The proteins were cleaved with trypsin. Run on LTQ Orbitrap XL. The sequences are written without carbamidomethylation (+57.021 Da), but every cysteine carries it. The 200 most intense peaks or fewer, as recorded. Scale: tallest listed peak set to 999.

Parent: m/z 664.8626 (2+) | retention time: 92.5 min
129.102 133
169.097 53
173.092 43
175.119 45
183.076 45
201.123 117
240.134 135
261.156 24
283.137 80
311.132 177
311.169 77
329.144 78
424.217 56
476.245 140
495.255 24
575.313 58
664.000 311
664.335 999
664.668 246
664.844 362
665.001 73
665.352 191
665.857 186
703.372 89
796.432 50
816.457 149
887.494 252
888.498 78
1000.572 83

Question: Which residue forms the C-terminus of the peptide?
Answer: That is lysine (K).

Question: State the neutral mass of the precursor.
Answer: Applying (m/z − 1.00728) × 2 yields 1327.711 Da.

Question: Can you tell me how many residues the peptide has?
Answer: The peptide is 13 residues long.

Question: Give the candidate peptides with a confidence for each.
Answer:
  EAGALALQVSQNK - 99%

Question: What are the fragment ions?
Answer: 129.102 y1-H2O, 173.092 a2, 183.076 b2-H2O, 261.156 y2, 311.132 b4-H2O, 329.144 b4, 424.217 b5-H2O, 476.245 y4, 495.255 b6-H2O, 575.313 y5, 703.372 y6, 816.457 y7, 887.494 y8, 888.498 y8 isotope, 1000.572 y9

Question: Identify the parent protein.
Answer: HDOD domain-containing protein (PP_4906, Q88DC1), residues 409 to 421.

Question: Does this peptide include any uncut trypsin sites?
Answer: No missed cleavages.

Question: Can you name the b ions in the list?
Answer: b4.